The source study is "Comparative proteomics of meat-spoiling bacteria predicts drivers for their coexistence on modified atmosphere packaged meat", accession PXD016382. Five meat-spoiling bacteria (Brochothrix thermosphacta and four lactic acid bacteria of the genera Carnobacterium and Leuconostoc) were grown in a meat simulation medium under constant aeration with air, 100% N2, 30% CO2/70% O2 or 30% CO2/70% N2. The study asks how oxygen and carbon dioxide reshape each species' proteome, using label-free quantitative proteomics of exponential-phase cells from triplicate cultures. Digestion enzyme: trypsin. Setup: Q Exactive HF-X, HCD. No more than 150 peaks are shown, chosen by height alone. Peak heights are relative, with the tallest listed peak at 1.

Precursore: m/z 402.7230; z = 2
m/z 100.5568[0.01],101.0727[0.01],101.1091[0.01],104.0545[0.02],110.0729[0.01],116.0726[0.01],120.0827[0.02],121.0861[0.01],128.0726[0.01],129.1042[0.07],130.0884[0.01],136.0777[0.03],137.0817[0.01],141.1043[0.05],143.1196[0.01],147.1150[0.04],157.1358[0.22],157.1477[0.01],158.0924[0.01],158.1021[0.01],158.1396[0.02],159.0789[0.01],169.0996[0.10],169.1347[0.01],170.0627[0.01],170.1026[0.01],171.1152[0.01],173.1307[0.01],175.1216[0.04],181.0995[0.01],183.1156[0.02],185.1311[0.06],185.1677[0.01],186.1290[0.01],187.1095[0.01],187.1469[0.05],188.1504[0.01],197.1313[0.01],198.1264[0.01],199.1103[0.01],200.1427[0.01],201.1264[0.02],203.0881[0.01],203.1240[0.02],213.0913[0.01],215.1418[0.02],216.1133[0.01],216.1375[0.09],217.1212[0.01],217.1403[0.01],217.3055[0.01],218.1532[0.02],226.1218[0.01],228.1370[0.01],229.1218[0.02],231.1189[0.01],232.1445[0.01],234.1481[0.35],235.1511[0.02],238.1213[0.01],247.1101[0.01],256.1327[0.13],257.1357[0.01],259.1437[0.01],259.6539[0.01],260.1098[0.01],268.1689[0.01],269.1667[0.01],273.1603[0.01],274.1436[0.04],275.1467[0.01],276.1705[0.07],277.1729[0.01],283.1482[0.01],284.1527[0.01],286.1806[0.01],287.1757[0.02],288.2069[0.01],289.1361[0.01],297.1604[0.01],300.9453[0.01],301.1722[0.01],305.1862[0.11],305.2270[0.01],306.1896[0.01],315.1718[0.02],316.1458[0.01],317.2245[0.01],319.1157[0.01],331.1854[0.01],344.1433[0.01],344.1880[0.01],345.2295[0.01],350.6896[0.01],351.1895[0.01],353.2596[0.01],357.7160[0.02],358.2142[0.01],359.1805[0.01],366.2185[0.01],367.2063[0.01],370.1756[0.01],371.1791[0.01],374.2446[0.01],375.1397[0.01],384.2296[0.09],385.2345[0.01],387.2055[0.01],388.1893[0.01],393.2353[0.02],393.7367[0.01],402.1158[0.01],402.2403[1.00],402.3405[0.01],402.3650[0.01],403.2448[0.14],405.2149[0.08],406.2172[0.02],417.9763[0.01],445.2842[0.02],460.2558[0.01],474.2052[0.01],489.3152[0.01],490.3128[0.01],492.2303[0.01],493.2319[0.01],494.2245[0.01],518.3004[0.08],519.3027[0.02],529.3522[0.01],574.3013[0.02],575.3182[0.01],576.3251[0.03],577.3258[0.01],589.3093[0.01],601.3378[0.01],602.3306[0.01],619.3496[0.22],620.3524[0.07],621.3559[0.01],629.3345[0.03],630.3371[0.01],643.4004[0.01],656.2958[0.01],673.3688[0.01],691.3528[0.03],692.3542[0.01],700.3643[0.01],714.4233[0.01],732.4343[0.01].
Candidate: LDMAGVAK (high, 90%)
Monoisotopic mass: 803.4211 Da
Bond coverage: 7 of 7
Observed mass: 803.431 Da
Residues whose order the peaks leave open: none
Fragment assignments:
129.1042,y1-H2O
147.1150,y1
691.3528,y7
576.3251,y6
201.1264,a2
218.1532,y2
229.1218,b2
445.2842,y5
104.0545,imm. M
130.0884,y1-NH3
374.2446,y4
577.3258,y6 iso1
692.3542,y7 iso1
200.1427,y2-H2O
317.2245,y3
101.1091,imm. K
Likely co-fragmented peptide: ALTLETR (2+, m/z 402.24): y1 175.1216, b2 185.1311, y2 276.1705, b3 286.1806, y3 405.2149, y4 518.3004, y5 619.3496, y6 732.4343